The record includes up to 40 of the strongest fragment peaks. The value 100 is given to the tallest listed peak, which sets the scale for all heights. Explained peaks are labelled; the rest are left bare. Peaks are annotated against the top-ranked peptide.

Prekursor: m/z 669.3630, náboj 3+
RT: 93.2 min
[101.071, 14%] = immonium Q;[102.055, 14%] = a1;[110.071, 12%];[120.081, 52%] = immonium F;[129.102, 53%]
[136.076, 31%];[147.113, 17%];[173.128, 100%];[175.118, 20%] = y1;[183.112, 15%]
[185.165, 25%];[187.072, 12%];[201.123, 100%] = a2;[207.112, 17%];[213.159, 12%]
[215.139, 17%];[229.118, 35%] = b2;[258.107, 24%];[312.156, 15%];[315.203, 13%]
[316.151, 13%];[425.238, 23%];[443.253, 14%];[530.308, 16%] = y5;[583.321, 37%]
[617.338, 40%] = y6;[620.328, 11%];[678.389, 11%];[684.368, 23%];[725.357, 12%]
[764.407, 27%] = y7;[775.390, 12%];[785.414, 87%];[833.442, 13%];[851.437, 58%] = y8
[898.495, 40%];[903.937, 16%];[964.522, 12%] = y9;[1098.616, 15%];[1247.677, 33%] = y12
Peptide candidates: {"EVLSAMKPSVISFSAQGVR": "probable, 90%"}
Modifications: none
Chemical formula: C88H148N24O27S
Share of listed intensity explained: 38%
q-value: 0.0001

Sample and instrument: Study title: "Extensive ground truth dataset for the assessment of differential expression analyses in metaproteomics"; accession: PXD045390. Digested with trypsin. Data were collected with HCD fragmentation on Orbitrap Exploris 480.